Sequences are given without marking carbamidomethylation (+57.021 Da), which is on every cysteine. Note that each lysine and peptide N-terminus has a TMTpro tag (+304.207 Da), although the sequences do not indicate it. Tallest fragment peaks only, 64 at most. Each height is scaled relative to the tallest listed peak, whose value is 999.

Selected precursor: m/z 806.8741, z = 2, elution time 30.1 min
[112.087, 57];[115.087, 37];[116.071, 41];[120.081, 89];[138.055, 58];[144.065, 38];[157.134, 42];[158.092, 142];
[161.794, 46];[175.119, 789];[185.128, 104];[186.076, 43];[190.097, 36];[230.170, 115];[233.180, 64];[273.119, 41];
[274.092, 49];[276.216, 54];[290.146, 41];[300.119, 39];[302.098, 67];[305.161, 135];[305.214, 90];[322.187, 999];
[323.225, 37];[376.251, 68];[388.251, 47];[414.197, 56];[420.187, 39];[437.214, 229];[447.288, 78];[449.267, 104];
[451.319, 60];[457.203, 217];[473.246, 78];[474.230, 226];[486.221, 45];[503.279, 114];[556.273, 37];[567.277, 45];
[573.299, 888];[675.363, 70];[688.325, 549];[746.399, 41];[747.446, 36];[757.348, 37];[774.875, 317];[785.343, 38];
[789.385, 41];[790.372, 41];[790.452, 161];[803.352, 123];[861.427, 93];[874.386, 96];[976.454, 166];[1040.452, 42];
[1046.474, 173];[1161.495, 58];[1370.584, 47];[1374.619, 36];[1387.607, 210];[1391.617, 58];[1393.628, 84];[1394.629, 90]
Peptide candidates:
1. M(ox)DATAN(deam)DVPSDR	99%
Modifications: oxidation on M1 and deamidation on N6; Molecular formula: C58[13C]7H106N16[15N]2O27S; Monoisotopic mass: 1611.7371 Da; Mass error: -2.1 ppm; Share of listed intensity explained: 56%; Cleavages seen: 9 of 11; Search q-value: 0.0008; Protein: Protein disulfide-isomerase A4 (PDIA4, P13667); Position in protein: 583-594; Protein's organism: Homo sapiens
Interpreted peaks:
[112.087, 57] <imm R-NH3>;[115.087, 37] <n/a>;[116.071, 41] <n/a>;[120.081, 89] <n/a>;[138.055, 58] <n/a>;[144.065, 38] <n/a>;[157.134, 42] <n/a>;[158.092, 142] <y1-NH3>;
[161.794, 46] <n/a>;[175.119, 789] <y1>;[185.128, 104] <n/a>;[186.076, 43] <n/a>;[190.097, 36] <n/a>;[230.170, 115] <n/a>;[233.180, 64] <n/a>;[273.119, 41] <y2-NH3>;
[274.092, 49] <n/a>;[276.216, 54] <n/a>;[290.146, 41] <y2>;[300.119, 39] <int PSD>;[302.098, 67] <int AN(deam)D>;[305.161, 135] <n/a>;[305.214, 90] <whole tag>;[322.187, 999] <n/a>;
[323.225, 37] <n/a>;[376.251, 68] <n/a>;[388.251, 47] <n/a>;[414.197, 56] <n/a>;[420.187, 39] <n/a>;[437.214, 229] <n/a>;[447.288, 78] <n/a>;[449.267, 104] <n/a>;
[451.319, 60] <n/a>;[457.203, 217] <y4-NH3>;[473.246, 78] <n/a>;[474.230, 226] <y4>;[486.221, 45] <n/a>;[503.279, 114] <b2-CH4SO>;[556.273, 37] <y5-NH3>;[567.277, 45] <b2>;
[573.299, 888] <y5>;[675.363, 70] <b4-CH4SO>;[688.325, 549] <y6>;[746.399, 41] <b5-CH4SO>;[747.446, 36] <n/a>;[757.348, 37] <n/a>;[774.875, 317] <p-CH4SO++>;[785.343, 38] <y7-H2O>;
[789.385, 41] <n/a>;[790.372, 41] <n/a>;[790.452, 161] <n/a>;[803.352, 123] <y7>;[861.427, 93] <b6-CH4SO>;[874.386, 96] <y8>;[976.454, 166] <b7-CH4SO>;[1040.452, 42] <b7>;
[1046.474, 173] <y10>;[1161.495, 58] <y11>;[1370.584, 47] <n/a>;[1374.619, 36] <n/a>;[1387.607, 210] <n/a>;[1391.617, 58] <n/a>;[1393.628, 84] <n/a>;[1394.629, 90] <n/a>

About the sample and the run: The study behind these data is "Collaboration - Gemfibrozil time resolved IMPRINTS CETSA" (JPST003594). The sample was prepared from Homo sapiens. Conditions of this sample: strain: PC3; fraction: 12. Proteins were proteolysed with trypsin. Spectra from Q Exactive, fragmentation method HCD.